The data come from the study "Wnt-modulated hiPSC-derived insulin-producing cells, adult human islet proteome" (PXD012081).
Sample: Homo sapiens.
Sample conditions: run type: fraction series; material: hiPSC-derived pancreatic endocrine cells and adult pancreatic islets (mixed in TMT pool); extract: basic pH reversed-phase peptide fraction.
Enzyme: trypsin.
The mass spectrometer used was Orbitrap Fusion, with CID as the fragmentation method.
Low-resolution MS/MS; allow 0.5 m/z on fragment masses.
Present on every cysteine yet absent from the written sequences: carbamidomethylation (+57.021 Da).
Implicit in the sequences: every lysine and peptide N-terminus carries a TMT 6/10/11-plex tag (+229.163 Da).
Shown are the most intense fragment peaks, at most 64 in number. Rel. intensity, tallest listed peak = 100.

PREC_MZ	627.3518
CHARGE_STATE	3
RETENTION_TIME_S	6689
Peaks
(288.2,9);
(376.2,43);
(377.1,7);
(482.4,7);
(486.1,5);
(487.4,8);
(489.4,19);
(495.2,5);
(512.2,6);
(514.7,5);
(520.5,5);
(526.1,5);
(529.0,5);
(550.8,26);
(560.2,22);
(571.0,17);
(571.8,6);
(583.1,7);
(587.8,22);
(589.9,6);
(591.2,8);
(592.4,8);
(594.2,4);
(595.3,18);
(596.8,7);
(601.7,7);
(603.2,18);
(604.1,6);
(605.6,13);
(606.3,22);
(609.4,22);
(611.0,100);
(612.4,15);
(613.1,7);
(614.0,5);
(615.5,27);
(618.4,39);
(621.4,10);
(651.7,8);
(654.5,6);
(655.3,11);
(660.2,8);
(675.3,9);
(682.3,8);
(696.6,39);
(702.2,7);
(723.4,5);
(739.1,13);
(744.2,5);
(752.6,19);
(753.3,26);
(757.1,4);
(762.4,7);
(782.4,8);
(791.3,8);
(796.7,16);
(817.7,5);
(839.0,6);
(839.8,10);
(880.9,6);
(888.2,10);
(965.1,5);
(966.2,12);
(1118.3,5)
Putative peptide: LMEVSVTESGEIK 99%
Formula: C76[13C]8H144N16[15N]2O27S | Calculated mass: 1879.0378 Da | Precursor mass error: -2.3 ppm | Protein match: Lysine-specific demethylase 3B (KDM3B, Q7LBC6) | Location: 228-240 | Species: Homo sapiens | Order not shown by the fragments: L1-V4, S5-T7
Ion assignments: y1 (376.2), b11++ (696.6), y3 (618.4), b12++ (753.3), b8-H2O++ (550.8), b8++ (560.2), y2 (489.4), b3 or b9++ (603.2), precursor-H2O+++ (621.4), y4 (675.3), y5 (762.4), b4 (702.2), y1 M+1 (377.1), y9++ (589.9), b7++ (495.2)